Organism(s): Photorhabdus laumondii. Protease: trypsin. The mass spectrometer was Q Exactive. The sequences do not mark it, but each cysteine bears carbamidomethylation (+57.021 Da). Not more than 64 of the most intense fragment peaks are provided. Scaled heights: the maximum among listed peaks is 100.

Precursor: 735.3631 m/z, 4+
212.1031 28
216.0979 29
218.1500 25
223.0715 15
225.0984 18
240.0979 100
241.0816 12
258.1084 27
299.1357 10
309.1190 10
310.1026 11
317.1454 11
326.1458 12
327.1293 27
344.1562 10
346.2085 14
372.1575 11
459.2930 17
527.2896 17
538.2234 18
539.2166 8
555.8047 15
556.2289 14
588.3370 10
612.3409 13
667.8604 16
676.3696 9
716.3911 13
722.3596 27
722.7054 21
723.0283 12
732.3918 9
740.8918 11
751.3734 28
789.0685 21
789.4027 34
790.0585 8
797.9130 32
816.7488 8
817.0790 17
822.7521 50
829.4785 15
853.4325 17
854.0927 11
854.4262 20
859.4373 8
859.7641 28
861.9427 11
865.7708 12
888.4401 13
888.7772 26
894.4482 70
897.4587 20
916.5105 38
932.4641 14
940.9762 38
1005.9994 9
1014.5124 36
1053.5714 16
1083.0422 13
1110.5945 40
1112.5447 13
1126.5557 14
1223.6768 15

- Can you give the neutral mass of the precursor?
  2937.423 Da; that is (m/z − 1.00728) times 4.

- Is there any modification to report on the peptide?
  No.

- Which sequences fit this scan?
  EQSQTLSHFSAQNEQLGHSLQELQAK
Match probability: 0.99

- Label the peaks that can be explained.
  internal-QS 216.0979, y2 218.1500, internal-SH 225.0984, b2-H2O 240.0979, b2-NH3 241.0816, b2 258.1084, a3 317.1454, internal-QSQ-H2O 326.1458, b3-H2O 327.1293, internal-QSQ 344.1562, y3 346.2085, internal-QNE 372.1575, y4 459.2930, y9 2+ 527.2896, y10 2+ 555.8047, y5 588.3370, y11 2+ 612.3409, y12-NH3 2+ 667.8604, y12 2+ 676.3696, y6 716.3911, y19 3+ 722.3596, y19 3+ iso1 722.7054, y19 3+ iso2 723.0283, y13 2+ 740.8918, y20 3+ 751.3734, y21 3+ 789.0685, y14-NH3 2+ 789.4027, y14 2+ 797.9130, y22 3+ 822.7521, y7 829.4785, y15-NH3 2+ 853.4325, y15 2+ 861.9427, y24 3+ 894.4482, y16 2+ 897.4587, y8 916.5105, y17-NH3 2+ 932.4641, y17 2+ 940.9762, y18-NH3 2+ 1005.9994, y18 2+ 1014.5124, y9 1053.5714, y19 2+ 1083.0422, y10 1110.5945, y20 2+ 1126.5557, y11 1223.6768

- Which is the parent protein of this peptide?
  Uroporphyrinogen-III C-methyltransferase (hemX, A0A6L9JIF1), residues 98 to 123.